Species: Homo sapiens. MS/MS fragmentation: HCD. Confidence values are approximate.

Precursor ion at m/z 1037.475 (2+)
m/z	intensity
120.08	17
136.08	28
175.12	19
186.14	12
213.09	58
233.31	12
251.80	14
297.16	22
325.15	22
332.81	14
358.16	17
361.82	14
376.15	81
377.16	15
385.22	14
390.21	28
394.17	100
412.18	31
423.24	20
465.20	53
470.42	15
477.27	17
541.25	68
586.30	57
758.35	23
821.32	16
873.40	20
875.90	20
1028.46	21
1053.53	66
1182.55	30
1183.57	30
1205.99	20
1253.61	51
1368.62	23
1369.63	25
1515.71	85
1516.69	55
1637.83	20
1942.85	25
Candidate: (-17.03)-QNVSFFDAESGSHVYTFR
Reliability: secure
Modifications: cyclisation to pyroglutamate on the N-terminus; Bonds covered: 10 of 17; Measured neutral mass: 2072.935 Da; Stretches of unproven order: Q1-V3, S10-V14, T16-F17
Assigned peaks:
y1 175.12
y3 423.24
y4 586.30
y9 1053.53
y10 1182.55
y11 1253.61
y12 1368.62
y13 1515.71
y13^2 758.35
b3 325.15
b4 412.18
b4-H2O 394.17
b5-H2O 541.25
a3 297.16
precursor-H2O^2 1028.46
immonium F 120.08
immonium Y 136.08
y12 13C 1369.63